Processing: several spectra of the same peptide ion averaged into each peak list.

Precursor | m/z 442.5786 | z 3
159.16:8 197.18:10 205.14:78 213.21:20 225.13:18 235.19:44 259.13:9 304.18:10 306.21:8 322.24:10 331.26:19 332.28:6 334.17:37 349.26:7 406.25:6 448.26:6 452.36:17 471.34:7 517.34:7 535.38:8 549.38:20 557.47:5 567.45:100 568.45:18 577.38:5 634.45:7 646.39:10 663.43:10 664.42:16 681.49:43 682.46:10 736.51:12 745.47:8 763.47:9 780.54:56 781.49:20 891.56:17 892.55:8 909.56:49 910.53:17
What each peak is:
567.45: y5
681.49: y6 +N
780.54: y7 +V
909.56: y8 +E
304.18: y8 3+
557.47: y10 2+ +GF
213.21: b2 +IV
452.36: y4-H2O
549.38: y5-H2O
663.43: y6-H2O
664.42: y6-NH3
763.47: y7-NH3
891.56: y8-H2O
568.45: y5 isotope
682.46: y6 isotope
781.49: y7 isotope
892.55: y8-H2O isotope
910.53: y8 isotope
Best match: IVGFEVNPHSVK
Confidence: 99%
Monoisotopic mass: 1324.7139 Da
Intensity explained: 57%
Bond coverage: 5 of 11

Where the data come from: The specimen is from Zea mays. Precursor fragmentation: HCD. Fragment m/z values are accurate only to about 0.5.